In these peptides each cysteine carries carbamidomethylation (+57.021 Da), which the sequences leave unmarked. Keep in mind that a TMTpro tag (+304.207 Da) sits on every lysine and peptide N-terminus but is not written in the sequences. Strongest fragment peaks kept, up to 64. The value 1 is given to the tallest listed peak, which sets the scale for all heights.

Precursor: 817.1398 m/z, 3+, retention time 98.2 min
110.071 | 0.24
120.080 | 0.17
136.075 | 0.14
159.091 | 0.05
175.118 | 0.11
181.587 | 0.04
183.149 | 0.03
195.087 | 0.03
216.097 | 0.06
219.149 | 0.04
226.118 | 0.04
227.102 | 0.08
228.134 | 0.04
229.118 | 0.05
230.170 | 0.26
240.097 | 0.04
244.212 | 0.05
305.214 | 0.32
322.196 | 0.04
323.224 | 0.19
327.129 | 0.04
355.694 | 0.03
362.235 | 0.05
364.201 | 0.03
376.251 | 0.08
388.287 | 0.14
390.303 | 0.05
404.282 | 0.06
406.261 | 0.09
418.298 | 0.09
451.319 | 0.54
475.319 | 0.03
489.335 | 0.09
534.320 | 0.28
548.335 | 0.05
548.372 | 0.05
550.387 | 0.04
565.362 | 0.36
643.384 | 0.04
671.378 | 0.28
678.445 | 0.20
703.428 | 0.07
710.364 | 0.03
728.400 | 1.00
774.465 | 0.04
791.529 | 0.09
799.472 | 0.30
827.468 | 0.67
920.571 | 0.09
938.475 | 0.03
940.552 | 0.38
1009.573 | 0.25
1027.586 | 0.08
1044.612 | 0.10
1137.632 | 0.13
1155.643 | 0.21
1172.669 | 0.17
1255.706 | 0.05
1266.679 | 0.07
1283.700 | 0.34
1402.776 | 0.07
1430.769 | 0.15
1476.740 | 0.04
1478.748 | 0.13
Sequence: TQHGVLSQQFVELINK
Confidence: confident, 99%
Modifications: only the fixed ones
Formula: C98[13C]14H183N25[15N]4O31
Matched intensity: 73%
Bonds covered: 15 of 15
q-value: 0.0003
Source protein: Syntaxin-4 (Stx4, P70452)
Species: Mus musculus
Order not shown by the fragments: none
Fragment annotation: 110.071 [Imm-H]; 120.080 [Imm-F]; 195.087 [int(HG)]; 216.097 [int(SQ)]; 228.134 [int(IN)]; 229.118 [int(VE)]; 305.214 [tag ion]; 355.694 [b4-H2O 2+]; 406.261 [b1]; 451.319 [y1]; 534.320 [b2]; 548.335 [y2-NH3]; 565.362 [y2]; 643.384 [a3]; 671.378 [b3]; 678.445 [y3]; 728.400 [b4]; 791.529 [y4]; 799.472 [a5]; 827.468 [b5]; 920.571 [y5]; 940.552 [b6]; 1009.573 [b7-H2O]; 1027.586 [b7]; 1137.632 [b8-H2O]; 1155.643 [b8]; 1255.706 [a9]; 1266.679 [b9-NH3]; 1283.700 [b9]; 1402.776 [a10]; 1430.769 [b10]

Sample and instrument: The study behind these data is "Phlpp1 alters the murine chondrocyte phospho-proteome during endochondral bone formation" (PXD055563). Species sampled: Mus musculus. Protease for the digest: trypsin. These spectra were measured on Orbitrap Fusion Lumos.